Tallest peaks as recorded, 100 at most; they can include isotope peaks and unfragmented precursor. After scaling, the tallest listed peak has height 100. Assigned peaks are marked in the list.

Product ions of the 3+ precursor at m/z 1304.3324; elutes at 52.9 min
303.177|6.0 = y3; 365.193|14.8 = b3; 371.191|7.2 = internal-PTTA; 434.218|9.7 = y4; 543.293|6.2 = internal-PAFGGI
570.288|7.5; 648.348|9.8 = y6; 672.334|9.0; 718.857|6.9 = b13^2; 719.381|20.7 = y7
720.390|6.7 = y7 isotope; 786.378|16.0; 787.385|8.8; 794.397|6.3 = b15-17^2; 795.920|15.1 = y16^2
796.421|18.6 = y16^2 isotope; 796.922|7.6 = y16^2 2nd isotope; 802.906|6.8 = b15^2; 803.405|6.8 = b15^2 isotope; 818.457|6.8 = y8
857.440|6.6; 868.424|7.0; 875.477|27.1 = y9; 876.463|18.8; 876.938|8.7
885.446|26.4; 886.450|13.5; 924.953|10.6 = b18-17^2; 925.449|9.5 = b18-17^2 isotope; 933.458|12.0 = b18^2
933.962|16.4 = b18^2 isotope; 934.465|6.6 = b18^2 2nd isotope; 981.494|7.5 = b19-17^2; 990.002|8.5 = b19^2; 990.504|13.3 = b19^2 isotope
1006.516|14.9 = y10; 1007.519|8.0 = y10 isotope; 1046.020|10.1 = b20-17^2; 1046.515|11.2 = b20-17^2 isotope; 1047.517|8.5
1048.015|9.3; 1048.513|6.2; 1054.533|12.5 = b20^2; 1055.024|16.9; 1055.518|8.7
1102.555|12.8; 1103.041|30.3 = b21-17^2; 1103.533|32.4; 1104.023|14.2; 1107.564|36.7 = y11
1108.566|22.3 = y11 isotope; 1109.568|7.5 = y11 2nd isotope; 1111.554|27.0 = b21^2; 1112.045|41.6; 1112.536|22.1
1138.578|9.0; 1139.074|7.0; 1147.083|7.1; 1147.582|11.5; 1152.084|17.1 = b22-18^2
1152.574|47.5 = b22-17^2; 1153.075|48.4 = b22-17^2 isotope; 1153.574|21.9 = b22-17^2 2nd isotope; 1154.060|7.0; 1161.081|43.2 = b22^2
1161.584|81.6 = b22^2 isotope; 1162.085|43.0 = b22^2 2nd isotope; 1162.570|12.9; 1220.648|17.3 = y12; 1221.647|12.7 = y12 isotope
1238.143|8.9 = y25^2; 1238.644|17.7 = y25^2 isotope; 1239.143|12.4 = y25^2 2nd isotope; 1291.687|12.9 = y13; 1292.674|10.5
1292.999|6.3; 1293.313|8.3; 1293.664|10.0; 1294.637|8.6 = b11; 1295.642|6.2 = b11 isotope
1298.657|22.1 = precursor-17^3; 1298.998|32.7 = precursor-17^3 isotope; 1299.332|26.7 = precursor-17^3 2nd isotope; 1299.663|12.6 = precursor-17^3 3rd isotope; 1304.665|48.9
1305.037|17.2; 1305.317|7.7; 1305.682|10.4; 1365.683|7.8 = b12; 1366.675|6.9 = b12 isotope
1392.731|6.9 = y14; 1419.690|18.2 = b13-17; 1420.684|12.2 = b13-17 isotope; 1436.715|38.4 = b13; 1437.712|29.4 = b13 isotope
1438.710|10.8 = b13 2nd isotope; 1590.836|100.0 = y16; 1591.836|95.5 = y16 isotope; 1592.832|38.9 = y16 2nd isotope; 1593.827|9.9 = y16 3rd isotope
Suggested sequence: QVHLDELTRSDAAPAFGGIENVPTTAITMGVATIMGAR
ID confidence: very strong
Close rivals: none
Modified residues: none
Formula: C168H276N48O55S2
Theoretical neutral mass: 3909.9717 Da
Mass error: +0.9 ppm
Share of listed intensity explained: 74%
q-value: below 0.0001
Protein: Glucosamine-6-phosphate deaminase (nagB, B2UN29)
Position in protein: 216-253
Measured neutral mass: 3909.975 Da

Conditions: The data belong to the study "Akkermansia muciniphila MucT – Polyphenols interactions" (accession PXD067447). Organism: Akkermansia muciniphila ATCC BAA-835. Digestion protease: trypsin. Precursors were fragmented using HCD; instrument: Orbitrap Exploris 480.